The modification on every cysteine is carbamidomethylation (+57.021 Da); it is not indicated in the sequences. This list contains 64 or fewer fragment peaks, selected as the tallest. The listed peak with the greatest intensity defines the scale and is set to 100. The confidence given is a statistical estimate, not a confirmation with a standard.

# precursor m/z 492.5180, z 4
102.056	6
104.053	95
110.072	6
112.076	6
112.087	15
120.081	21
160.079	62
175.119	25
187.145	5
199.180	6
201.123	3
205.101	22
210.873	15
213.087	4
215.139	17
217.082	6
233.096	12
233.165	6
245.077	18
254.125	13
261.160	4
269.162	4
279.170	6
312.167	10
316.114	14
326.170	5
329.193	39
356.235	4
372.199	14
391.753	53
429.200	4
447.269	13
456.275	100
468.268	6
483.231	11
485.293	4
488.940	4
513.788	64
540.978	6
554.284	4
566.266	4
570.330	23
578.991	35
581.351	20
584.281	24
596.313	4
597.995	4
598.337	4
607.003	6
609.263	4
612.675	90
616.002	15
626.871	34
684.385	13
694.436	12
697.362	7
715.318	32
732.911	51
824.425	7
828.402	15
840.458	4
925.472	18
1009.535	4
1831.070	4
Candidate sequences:
  MTNRPDLIDEALLRPGR (near certain)
Modifications: none
Calculated mass: 1966.0418 Da
Matched intensity: 78%
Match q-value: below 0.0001
Protein match: Vesicle-fusing ATPase (NSF, P46459)
Location: 372-388
Measured neutral mass: 1966.043 Da
Cleavage: one end was not made by the enzyme
Ions assigned:
102.056	6 <imm(E)>
104.053	95 <imm(M)>
110.072	6 <n/a>
112.076	6 <n/a>
112.087	15 <imm(R-NH3)>
120.081	21 <n/a>
160.079	62 <n/a>
175.119	25 <y1>
187.145	5 <n/a>
199.180	6 <n/a>
201.123	3 <n/a>
205.101	22 <a2>
210.873	15 <n/a>
213.087	4 <int. PD>
215.139	17 <n/a>
217.082	6 <int. DE-CO>
233.096	12 <b2>
233.165	6 <n/a>
245.077	18 <int. DE>
254.125	13 <n/a>
261.160	4 <n/a>
269.162	4 <n/a>
279.170	6 <n/a>
312.167	10 <y3-NH3>
316.114	14 <int. DEA>
326.170	5 <int. PDL>
329.193	39 <y3>
356.235	4 <y6++>
372.199	14 <int. TNR>
391.753	53 <y7++>
429.200	4 <int. IDEA>
447.269	13 <y8-H2O++>
456.275	100 <y8++>
468.268	6 <y4-NH3>
483.231	11 <int. NRPD>
485.293	4 <y4>
488.940	4 <y13+++>
513.788	64 <y9++>
540.978	6 <y14+++>
554.284	4 <int. PDLID>
566.266	4 <n/a>
570.330	23 <y10++>
578.991	35 <y15+++>
581.351	20 <y5-NH3>
584.281	24 <b10-H2O++>
596.313	4 <n/a>
597.995	4 <n/a>
598.337	4 <n/a>
607.003	6 <n/a>
609.263	4 <n/a>
612.675	90 <y16+++>
616.002	15 <n/a>
626.871	34 <y11++>
684.385	13 <y12++>
694.436	12 <y6-NH3>
697.362	7 <n/a>
715.318	32 <b6>
732.911	51 <y13++>
824.425	7 <n/a>
828.402	15 <b7>
840.458	4 <n/a>
925.472	18 <n/a>
1009.535	4 <y9-NH3>
1831.070	4 <n/a>

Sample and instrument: In terms of species, the sample is from Homo sapiens. The sample: material: brain microvessels; extract: tryptic peptides (FASP). Digestion of the proteins employed trypsin. Data were collected with HCD fragmentation on Q Exactive HF.